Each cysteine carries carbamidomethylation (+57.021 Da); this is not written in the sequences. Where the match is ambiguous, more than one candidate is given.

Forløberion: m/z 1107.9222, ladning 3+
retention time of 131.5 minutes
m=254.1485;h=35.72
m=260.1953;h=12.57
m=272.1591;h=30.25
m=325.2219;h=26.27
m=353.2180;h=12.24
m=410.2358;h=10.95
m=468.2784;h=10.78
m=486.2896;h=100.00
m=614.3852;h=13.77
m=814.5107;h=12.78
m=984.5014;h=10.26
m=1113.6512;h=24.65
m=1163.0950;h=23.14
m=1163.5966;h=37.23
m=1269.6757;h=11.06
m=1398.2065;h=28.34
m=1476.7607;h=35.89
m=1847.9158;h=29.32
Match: LGTVGVEEVLGLGHLSDFEQQGLESLKPELK
Estimated confidence: good
Formula: C148H241N37O49 | Calculated mass: 3320.7504 Da | Bonds covered: 9 of 30 | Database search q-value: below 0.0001
Fragment assignments: 254.15 (b3-H2O) | 260.20 (y2) | 272.16 (b3) | 353.22 (b4-H2O) | 410.24 (b5-H2O) | 468.28 (y4-H2O) | 486.29 (y4) | 614.39 (y5) | 814.51 (y7) | 1113.65 (y10) | 1163.10 (y21++) | 1163.60 (y21++ M+1) | 1398.21 (y25++) | 1847.92 (y16)

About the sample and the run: The sample is from Glycine max. The sample: material: leaf; setting: growth chamber, vermiculite; time: 28 days after planting. Digestion: trypsin. The mass spectrometer used for acquisition was Q Exactive HF.